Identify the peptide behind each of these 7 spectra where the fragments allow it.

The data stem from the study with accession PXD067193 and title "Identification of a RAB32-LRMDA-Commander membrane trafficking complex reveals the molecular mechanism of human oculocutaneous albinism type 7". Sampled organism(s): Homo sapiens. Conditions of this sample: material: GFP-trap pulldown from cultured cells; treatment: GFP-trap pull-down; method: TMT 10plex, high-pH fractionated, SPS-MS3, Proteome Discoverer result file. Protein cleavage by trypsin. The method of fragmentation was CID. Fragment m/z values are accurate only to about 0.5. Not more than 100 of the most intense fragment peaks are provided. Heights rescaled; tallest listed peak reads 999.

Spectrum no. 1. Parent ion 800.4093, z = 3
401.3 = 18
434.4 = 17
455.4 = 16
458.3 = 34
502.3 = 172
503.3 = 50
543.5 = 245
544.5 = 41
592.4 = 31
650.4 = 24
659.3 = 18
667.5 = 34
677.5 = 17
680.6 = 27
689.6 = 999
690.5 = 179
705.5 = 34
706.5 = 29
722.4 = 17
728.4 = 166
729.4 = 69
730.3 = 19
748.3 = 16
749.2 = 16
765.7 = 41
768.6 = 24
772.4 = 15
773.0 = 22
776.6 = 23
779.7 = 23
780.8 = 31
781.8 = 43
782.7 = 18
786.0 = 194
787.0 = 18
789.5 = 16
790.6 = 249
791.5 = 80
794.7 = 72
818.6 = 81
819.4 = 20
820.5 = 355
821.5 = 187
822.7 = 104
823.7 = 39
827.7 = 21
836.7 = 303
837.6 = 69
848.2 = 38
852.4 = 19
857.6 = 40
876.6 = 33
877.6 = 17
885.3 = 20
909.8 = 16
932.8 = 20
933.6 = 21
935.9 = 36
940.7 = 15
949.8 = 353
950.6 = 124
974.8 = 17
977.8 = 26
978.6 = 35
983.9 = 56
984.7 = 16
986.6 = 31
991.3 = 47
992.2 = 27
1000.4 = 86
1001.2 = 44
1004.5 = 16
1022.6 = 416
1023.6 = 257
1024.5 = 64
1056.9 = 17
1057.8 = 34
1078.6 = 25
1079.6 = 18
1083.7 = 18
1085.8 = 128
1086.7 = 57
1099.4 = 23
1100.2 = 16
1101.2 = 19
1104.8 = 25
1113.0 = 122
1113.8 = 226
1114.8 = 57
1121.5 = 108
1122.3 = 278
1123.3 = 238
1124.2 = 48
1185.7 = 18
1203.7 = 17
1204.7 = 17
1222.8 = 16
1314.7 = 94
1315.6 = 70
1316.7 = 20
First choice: (+229.16)-GFTGIDSDYEK(+229.16)PETPER
P(correct): 0.99
Modified residues: a TMT 6/10/11-plex tag on the N-terminus and a TMT 6/10/11-plex tag on K11
Chemical formula: C100[13C]8H165N23[15N]2O36
Peak labels: y4 at 502.3, y4 isotope at 503.3, y7(2+) at 543.5, b4 at 592.4, y9(2+) at 689.6, b5 at 705.5, y6 at 728.4, y6 isotope at 729.4, y11(2+) at 790.6, b6 at 820.5, b6 isotope at 821.5, b11(2+) at 836.7, y12(2+) at 848.2, b13(2+) at 949.8, b14(2+) at 1000.4, b8 at 1022.6, b8 isotope at 1023.6, y7 at 1085.8, y7 isotope at 1086.7, b16(2+) at 1113.0, b9 at 1185.7, b10 at 1314.7, b10 isotope at 1315.6

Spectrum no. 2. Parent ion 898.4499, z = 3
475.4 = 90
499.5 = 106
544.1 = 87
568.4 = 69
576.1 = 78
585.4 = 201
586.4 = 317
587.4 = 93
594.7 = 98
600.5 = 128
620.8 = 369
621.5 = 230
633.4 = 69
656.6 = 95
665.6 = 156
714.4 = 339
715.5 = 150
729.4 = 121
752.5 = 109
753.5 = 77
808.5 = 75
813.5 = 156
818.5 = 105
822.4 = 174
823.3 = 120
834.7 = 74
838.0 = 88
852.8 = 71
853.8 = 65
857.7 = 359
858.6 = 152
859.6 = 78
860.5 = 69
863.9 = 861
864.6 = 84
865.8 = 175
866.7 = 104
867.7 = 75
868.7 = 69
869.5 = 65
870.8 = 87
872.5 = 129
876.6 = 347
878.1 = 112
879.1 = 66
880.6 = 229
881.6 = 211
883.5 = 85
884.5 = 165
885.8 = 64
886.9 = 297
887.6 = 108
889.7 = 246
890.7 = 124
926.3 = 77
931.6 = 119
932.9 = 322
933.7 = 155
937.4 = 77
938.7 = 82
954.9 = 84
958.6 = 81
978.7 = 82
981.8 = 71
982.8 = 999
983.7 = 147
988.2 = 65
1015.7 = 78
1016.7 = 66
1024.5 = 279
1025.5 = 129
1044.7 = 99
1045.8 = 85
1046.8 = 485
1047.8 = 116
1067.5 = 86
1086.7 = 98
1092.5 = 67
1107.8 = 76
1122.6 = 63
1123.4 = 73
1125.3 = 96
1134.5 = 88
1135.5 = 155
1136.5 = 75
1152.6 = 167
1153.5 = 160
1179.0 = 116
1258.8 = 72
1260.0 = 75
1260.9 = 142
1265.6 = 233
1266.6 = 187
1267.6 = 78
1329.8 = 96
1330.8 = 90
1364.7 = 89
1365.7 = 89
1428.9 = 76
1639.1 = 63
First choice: (+229.16)-SGILEQTGATAAVLQSDTMDHYR
P(correct): 0.99
Modified residues: a TMT 6/10/11-plex tag on the N-terminus
Chemical formula: C111[13C]4H186N31[15N]O40S
Peak labels: y3 at 475.4, b4 at 600.5, b11-H2O(2+) at 620.8, y10(2+) at 633.4, b12-H2O(2+) at 656.6, b12(2+) at 665.6, b5 at 729.4, y6 at 822.4, b6 at 857.7, b6 isotope at 858.6, y7 at 937.4, b7 at 958.6, y18(2+) at 982.8, b8 at 1015.7, y8 at 1024.5, y8 isotope at 1025.5, b9 at 1086.7, y9-NH3 at 1135.5, y9-NH3 isotope at 1136.5, y9 at 1152.6, b21(2+) at 1179.0, b11 at 1258.8, y10 at 1265.6, y10 isotope at 1266.6, b12 at 1329.8, b12 isotope at 1330.8, y11 at 1364.7, y11 isotope at 1365.7, b13 at 1428.9

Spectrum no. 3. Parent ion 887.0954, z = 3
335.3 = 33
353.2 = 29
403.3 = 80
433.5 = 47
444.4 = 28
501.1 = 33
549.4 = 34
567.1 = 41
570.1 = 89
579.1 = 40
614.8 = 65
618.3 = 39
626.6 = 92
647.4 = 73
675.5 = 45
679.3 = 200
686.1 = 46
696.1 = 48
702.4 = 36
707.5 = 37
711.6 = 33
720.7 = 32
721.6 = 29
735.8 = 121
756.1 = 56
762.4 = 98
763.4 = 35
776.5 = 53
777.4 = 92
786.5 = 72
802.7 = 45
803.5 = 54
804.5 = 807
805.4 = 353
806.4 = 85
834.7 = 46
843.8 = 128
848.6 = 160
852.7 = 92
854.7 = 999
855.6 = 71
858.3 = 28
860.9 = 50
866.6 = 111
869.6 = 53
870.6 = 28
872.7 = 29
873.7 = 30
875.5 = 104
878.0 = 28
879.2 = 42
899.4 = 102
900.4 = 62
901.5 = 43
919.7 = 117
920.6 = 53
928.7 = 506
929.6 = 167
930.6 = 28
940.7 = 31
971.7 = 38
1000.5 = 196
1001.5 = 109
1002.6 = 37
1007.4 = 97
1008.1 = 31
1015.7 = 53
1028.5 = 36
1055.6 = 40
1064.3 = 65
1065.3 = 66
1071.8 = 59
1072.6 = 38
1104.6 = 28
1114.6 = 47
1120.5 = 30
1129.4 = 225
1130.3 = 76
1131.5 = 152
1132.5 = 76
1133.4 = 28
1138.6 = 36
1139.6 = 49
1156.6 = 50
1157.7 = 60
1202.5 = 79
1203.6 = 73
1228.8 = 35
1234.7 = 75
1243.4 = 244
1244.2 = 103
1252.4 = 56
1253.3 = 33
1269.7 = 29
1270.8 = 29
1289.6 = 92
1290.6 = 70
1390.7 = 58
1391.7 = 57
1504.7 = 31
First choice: (+229.16)-TLSSGEPPGTLTSAMTHDEDLDR
P(correct): 0.99
Modified residues: a TMT 6/10/11-plex tag on the N-terminus
Chemical formula: C107[13C]4H180N29[15N]O43S
Peak labels: y3 at 403.3, b2 at 444.4, b4 at 618.3, b11-H2O(2+) at 626.6, b5 at 675.5, y6 at 762.4, y6 isotope at 763.4, y22(3+) at 777.4, b6-H2O at 786.5, b6 at 804.5, b6 isotope at 805.4, y7 at 899.4, y7 isotope at 900.4, y17-H2O(2+) at 919.7, y17(2+) at 928.7, y8 at 1000.5, y8 isotope at 1001.5, b18(2+) at 1007.4, b9 at 1055.6, b20(2+) at 1129.4, y9 at 1131.5, y9 isotope at 1132.5, b10-H2O at 1138.6, b10 at 1156.6, y10 at 1202.5, y10 isotope at 1203.6, b22(2+) at 1243.4, b11 at 1269.7, y11 at 1289.6, y11 isotope at 1290.6, y12 at 1390.7, y12 isotope at 1391.7

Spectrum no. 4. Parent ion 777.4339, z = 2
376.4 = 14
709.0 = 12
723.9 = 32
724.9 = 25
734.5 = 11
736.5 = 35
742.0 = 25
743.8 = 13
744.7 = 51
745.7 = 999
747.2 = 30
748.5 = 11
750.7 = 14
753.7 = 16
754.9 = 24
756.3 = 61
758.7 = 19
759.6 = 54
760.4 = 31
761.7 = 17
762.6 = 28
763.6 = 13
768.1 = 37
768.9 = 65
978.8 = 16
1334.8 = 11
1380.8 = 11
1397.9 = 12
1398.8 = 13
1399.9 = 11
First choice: (+229.16)-AGTATLAM(+15.99)SEK(+229.16)
P(correct): 0.60
Peak labels: -

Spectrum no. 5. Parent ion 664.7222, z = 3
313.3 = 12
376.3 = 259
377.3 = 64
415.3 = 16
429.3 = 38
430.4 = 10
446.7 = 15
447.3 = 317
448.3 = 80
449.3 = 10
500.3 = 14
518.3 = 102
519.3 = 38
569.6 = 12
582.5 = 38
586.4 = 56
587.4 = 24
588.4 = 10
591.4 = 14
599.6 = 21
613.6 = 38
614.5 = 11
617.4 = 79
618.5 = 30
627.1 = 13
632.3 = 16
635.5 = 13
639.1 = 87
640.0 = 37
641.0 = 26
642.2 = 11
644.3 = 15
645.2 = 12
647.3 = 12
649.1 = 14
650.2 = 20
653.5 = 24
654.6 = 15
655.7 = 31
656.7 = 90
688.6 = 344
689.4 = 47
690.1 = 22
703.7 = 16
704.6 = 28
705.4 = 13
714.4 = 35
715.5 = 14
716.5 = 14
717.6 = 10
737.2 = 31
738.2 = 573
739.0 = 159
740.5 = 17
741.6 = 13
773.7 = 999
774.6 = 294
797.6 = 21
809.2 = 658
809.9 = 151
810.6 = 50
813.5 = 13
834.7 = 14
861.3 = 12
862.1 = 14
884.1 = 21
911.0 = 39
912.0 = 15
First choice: (+229.16)-AGQNSFSLELVVAAK(+229.16)
P(correct): 0.99
Modified residues: a TMT 6/10/11-plex tag on the N-terminus and a TMT 6/10/11-plex tag on K15
Chemical formula: C84[13C]8H152N20[15N]2O26
Peak labels: y1 at 376.3, y1 isotope at 377.3, y2-H2O at 429.3, y2-H2O isotope at 430.4, y2 at 447.3, y2 isotope at 448.3, y3 at 518.3, y3 isotope at 519.3, y4 at 617.4, y4 isotope at 618.5, b10(2+) at 639.1, y10(2+) at 653.5, b11(2+) at 688.6, b12(2+) at 738.2, b13(2+) at 773.7, b14(2+) at 809.2

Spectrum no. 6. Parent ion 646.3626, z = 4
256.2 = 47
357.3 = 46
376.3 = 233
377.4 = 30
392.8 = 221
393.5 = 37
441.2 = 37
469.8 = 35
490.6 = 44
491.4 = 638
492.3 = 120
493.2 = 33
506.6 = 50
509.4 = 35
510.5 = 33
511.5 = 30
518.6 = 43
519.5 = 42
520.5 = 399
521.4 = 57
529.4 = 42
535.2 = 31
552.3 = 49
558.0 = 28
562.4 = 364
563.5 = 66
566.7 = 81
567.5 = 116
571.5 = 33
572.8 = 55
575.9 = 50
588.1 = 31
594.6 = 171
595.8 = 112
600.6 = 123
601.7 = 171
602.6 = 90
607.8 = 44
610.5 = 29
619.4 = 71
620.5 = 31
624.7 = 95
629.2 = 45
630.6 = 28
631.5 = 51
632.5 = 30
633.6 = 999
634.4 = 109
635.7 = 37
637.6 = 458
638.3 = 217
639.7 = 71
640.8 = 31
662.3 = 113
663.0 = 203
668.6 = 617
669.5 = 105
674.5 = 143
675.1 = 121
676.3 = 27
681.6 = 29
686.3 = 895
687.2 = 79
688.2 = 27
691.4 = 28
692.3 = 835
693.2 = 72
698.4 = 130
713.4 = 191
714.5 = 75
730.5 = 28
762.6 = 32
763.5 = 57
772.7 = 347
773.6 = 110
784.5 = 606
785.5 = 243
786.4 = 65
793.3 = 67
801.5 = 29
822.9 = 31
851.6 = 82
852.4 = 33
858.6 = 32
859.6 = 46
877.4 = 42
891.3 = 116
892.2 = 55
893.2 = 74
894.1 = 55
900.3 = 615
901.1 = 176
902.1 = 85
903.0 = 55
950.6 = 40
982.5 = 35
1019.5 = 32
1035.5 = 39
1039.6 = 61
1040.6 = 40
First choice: (+229.16)-LEVAAAPGTPAQPVAMSLSADK(+229.16)
P(correct): 0.99
Modified residues: a TMT 6/10/11-plex tag on the N-terminus and a TMT 6/10/11-plex tag on K22
Chemical formula: C108[13C]8H194N26[15N]2O35S
Peak labels: y1 at 376.3, y1 isotope at 377.4, b6(2+) at 392.8, y2 at 491.4, y2 isotope at 492.3, b9(2+) at 520.5, y3 at 562.4, y3 isotope at 563.5, b12(2+) at 668.6, b5 at 713.4, b5 isotope at 714.5, y13(2+) at 772.7, b6 at 784.5, b6 isotope at 785.5, y14(2+) at 822.9, y15(2+) at 851.6, y16(2+) at 900.3, b9 at 1039.6, b9 isotope at 1040.6

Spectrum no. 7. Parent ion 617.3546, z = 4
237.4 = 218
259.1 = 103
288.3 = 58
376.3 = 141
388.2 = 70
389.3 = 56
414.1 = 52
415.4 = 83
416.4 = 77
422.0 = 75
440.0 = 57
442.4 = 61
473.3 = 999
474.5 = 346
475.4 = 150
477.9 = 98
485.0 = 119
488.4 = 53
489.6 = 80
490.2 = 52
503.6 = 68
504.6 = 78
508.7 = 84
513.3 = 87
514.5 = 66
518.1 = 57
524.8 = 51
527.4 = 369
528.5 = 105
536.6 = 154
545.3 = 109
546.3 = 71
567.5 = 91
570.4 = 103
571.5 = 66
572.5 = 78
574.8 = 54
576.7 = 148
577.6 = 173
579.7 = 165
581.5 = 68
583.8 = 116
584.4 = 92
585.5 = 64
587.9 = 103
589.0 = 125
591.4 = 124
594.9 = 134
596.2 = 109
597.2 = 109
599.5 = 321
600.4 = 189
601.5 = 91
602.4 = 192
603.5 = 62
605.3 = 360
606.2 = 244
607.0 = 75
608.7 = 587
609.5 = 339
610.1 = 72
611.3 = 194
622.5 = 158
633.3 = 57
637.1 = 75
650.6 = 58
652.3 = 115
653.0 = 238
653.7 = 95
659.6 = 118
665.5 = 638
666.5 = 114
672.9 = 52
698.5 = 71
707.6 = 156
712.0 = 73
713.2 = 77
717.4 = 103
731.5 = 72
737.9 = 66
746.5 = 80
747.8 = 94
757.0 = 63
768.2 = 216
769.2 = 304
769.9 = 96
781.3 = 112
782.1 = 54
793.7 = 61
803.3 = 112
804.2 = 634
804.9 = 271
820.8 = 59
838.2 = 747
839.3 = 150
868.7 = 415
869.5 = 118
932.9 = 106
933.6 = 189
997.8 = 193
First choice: (+229.16)-LVAGQQQVLQQLAEEEPK(+229.16)
P(correct): 0.99
Modified residues: a TMT 6/10/11-plex tag on the N-terminus and a TMT 6/10/11-plex tag on K18
Chemical formula: C103[13C]8H186N26[15N]2O34
Peak labels: y2(2+) at 237.4, y1 at 376.3, b2 at 442.4, y2 at 473.3, y2 isotope at 474.5, b3 at 513.3, b4 at 570.4, b9(2+) at 583.8, y3 at 602.4, y3 isotope at 603.5, b5 at 698.5, y10(2+) at 707.6, b11(2+) at 712.0, y4 at 731.5, y11(2+) at 757.0, b13(2+) at 804.2, b14(2+) at 868.7, b16(2+) at 997.8